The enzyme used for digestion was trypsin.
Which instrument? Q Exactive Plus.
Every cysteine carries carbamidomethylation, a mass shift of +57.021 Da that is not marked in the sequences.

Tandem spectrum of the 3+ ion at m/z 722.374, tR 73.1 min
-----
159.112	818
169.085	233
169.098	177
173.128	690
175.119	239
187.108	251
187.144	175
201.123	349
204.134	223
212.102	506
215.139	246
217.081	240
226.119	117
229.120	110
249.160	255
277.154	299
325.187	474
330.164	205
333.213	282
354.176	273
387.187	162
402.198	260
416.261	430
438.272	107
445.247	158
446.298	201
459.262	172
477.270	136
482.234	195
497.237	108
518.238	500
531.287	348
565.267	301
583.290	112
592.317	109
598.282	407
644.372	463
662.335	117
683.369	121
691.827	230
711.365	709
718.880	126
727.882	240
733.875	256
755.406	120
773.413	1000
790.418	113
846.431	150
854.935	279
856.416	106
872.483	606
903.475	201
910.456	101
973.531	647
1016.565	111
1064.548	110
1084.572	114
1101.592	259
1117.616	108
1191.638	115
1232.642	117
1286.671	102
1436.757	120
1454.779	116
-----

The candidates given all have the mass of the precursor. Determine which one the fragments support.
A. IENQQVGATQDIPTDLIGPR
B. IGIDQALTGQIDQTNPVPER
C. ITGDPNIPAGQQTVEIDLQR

Selected: C, ITGDPNIPAGQQTVEIDLQR. b and y ions that find a matching peak: 1 for A, 2 for B and 14 for C.

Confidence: probable
Labelled peaks: 169.098 internal PA; 173.128 internal TV-CO; 175.119 y1; 187.144 a2; 201.123 internal TV; 212.102 internal PN; 215.139 b2; 226.119 internal PAG; 229.120 internal VE; 325.187 internal PNI; 330.164 internal TVE; 354.176 internal PAGQ; 387.187 b4; 416.261 y3; 482.234 internal PAGQQ; 531.287 y4; 598.282 b6; 644.372 y5; 683.369 a7; 711.365 b7; 718.880 y13-H2O(2+); 727.882 y13(2+); 755.406 y6-H2O; 773.413 y6; 872.483 y7; 973.531 y8; 1084.572 y9-NH3; 1101.592 y9; 1286.671 y11; 1436.757 y13-H2O